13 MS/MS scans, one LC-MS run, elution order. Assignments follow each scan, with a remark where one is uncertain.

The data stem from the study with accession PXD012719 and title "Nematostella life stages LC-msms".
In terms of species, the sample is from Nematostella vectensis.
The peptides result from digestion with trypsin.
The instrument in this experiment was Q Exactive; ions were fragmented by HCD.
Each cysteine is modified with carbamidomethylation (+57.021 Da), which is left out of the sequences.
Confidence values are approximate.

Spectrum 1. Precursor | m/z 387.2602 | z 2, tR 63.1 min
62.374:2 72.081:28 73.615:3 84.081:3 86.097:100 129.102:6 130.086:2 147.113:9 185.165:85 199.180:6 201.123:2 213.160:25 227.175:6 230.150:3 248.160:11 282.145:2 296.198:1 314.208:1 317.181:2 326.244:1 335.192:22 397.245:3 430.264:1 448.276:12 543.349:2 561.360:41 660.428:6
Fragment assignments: V immonium at 72.081 | K-NH3 immonium at 84.081 | L/I immonium at 86.097 | y1-H2O at 129.102 | y1-NH3 at 130.086 | y1 at 147.113 | a2 at 185.165 | internal LL-CO at 199.180 | internal LS at 201.123 | b2 at 213.160 | internal LL at 227.175 | y2-H2O at 230.150 | y2 at 248.160 | internal LLS-H2O at 296.198 | internal LLS at 314.208 | y3-H2O at 317.181 | b3 at 326.244 | y3 at 335.192 | y4-H2O at 430.264 | y4 at 448.276 | y5-H2O at 543.349 | y5 at 561.360 | y6 at 660.428
Interpretation: LVLLSTK
How sure: 98%
Elemental formula: C36H68N8O10 | Error: +0.0 ppm | Cleavages seen: 6 of 6

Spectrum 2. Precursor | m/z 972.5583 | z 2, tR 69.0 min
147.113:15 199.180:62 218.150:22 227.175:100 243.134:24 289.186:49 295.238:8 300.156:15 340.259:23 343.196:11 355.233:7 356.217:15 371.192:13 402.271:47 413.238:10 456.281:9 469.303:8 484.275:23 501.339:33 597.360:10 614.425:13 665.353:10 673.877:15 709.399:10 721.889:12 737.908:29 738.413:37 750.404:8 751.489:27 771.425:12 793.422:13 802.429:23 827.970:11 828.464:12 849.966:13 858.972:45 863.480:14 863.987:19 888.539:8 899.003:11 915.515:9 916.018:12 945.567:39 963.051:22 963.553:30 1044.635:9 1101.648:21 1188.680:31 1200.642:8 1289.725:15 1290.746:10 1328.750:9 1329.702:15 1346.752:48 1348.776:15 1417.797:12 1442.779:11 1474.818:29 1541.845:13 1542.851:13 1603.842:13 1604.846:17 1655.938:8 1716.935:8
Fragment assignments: no assignments
Interpretation: unidentified

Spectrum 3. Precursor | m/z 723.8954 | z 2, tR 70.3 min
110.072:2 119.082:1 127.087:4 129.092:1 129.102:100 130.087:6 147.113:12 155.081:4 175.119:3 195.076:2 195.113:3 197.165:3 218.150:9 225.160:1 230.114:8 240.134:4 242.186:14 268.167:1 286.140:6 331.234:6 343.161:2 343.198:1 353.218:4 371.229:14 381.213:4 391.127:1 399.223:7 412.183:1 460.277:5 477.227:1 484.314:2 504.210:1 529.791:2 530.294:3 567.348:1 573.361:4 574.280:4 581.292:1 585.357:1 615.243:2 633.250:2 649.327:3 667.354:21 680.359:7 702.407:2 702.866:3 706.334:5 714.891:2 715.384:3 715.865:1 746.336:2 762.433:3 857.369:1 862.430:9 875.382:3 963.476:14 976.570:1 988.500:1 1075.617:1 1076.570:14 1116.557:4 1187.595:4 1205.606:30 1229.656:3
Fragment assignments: y1-H2O at 129.102 | y1-NH3 at 130.087 | y1 at 147.113 | b2-NH3 at 225.160 | b2 at 242.186 | internal IQT at 343.198 | b3-H2O at 353.218 | b3 at 371.229 | b4 at 484.314 | precursor-H2O²⁺ at 714.891 | precursor-NH3²⁺ at 715.384 | y9 at 963.476 | y10 at 1076.570 | y11-H2O at 1187.595 | y11 at 1205.606
Interpretation: KIEIQTNSGSIEK
How sure: 45%
Could also be: KIEITQNSGSIEK (confidence 15%)

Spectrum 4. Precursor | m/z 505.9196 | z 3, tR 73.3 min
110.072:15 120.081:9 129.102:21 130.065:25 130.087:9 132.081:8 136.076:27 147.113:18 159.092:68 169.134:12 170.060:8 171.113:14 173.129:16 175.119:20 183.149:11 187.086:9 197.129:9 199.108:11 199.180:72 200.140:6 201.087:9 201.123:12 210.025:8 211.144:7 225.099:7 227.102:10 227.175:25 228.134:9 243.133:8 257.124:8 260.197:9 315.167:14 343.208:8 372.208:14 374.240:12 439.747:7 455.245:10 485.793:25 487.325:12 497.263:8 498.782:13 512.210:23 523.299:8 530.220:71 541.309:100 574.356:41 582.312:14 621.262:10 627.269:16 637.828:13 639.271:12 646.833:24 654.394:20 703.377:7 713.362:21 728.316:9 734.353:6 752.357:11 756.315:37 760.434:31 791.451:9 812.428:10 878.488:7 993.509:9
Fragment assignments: no assignments
Interpretation: no reliable match

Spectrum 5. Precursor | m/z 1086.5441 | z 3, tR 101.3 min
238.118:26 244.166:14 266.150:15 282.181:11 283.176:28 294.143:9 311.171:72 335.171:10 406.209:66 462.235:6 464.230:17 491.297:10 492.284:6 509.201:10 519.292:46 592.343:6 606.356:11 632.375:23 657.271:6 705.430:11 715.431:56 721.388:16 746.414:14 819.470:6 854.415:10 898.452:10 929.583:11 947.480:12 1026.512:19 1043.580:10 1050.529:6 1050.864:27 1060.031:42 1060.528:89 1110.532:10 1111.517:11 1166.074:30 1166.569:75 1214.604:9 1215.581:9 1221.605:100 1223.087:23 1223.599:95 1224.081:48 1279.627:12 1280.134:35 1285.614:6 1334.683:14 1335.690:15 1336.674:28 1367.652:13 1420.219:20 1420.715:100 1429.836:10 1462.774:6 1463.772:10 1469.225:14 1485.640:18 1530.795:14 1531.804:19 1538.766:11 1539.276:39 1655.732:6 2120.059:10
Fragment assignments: no assignments
Interpretation: unknown

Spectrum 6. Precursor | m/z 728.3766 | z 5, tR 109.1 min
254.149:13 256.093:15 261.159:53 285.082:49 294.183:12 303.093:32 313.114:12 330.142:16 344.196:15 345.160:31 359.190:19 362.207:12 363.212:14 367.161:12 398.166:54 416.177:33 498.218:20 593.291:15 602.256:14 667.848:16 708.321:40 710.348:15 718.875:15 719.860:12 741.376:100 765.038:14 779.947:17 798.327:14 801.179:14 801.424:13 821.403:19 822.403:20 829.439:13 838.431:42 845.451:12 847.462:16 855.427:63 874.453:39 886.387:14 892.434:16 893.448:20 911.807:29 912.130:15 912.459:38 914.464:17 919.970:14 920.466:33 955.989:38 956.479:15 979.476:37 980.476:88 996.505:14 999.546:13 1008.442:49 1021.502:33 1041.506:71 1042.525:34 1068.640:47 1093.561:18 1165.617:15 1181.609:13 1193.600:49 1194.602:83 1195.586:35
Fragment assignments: no assignments
Interpretation: no peptide assigned

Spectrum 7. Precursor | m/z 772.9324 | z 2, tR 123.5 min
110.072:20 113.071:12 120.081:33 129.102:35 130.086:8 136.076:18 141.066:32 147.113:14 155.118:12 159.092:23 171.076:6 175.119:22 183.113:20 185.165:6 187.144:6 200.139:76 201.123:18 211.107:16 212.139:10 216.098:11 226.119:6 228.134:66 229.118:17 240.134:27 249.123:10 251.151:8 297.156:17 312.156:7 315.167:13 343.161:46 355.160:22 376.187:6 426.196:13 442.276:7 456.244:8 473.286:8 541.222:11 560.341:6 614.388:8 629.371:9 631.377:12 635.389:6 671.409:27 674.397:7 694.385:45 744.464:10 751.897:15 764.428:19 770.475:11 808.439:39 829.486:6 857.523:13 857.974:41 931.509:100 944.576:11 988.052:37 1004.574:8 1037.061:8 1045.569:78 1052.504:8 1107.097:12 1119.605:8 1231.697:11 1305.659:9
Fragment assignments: no assignments
Interpretation: no reliable match

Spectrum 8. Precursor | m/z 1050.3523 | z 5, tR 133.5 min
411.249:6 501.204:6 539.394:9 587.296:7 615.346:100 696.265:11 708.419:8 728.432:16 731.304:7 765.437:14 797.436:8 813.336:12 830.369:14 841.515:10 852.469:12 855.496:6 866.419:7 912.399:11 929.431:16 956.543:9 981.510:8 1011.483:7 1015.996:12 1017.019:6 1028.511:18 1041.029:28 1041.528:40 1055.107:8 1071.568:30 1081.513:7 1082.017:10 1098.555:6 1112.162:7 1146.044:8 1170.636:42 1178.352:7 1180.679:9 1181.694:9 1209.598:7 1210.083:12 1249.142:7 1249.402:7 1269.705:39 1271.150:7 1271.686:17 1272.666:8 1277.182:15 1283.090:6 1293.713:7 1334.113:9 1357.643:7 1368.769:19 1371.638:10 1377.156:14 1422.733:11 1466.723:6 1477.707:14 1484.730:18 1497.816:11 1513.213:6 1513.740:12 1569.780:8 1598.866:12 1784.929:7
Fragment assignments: no assignments
Interpretation: no peptide assigned
Seems to contain ions of: QGEWTEVVVDDLLPTVNGK, charge 2, m/z 1050.03; its peaks: y6 at 615.346 | y7 at 728.432 | b6 at 731.304 | b7 at 830.369 | y8 at 841.515 | b8 at 929.431 | y9 at 956.543 | b9 at 1028.511 | y10 at 1071.568 | y11 at 1170.636 | y12 at 1269.705 | y13 at 1368.769 | b12 at 1371.638 | b13 at 1484.730 | y14 at 1497.816 | y15 at 1598.866

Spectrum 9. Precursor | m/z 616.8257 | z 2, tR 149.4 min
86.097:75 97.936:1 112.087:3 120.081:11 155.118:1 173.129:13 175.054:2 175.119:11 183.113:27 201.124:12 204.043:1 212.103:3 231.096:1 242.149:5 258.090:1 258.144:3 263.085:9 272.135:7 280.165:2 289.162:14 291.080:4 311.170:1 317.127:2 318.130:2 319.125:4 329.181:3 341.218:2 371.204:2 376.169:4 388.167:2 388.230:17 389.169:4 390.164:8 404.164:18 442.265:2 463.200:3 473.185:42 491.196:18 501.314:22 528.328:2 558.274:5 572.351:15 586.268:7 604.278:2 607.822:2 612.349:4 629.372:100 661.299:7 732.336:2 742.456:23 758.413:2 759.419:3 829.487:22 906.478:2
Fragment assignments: no assignments
Interpretation: no peptide assigned

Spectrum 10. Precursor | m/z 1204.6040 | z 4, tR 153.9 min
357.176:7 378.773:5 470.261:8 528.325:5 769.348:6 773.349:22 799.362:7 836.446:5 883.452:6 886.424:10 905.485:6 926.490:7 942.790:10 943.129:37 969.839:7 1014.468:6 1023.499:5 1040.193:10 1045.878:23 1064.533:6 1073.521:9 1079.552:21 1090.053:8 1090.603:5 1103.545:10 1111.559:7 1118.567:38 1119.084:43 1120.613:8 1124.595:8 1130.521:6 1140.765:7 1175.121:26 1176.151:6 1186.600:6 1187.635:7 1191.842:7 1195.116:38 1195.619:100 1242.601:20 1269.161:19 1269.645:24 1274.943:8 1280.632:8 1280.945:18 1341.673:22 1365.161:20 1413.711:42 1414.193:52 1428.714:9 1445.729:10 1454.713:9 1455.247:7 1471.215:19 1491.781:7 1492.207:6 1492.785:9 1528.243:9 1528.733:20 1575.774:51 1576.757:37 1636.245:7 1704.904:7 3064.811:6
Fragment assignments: no assignments
Interpretation: none found

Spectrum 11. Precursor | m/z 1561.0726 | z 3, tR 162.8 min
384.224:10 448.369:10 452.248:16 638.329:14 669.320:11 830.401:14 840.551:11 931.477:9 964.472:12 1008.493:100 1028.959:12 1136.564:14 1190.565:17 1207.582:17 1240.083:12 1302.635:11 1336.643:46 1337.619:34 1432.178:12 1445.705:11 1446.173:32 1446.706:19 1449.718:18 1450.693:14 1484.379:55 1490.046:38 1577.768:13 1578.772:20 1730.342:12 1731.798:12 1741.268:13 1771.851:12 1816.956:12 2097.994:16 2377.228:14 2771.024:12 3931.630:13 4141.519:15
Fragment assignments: no assignments
Interpretation: not identified

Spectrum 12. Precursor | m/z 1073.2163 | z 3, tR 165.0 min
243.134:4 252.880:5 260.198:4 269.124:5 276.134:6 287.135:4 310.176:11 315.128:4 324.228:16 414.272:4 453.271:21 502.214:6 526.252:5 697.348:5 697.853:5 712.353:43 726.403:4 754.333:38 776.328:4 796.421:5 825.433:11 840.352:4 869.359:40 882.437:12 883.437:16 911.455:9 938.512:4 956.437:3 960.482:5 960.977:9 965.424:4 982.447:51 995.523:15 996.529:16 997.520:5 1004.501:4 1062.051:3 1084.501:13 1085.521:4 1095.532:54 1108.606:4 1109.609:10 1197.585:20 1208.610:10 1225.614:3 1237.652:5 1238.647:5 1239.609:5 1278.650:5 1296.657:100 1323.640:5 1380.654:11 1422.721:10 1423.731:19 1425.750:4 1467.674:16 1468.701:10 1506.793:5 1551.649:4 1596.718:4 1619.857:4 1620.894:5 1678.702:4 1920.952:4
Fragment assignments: no assignments
Interpretation: not identified

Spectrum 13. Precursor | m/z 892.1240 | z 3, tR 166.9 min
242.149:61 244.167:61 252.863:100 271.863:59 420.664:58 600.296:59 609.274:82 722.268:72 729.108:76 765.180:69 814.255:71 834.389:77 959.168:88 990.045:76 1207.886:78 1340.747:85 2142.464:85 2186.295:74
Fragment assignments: no assignments
Interpretation: unidentified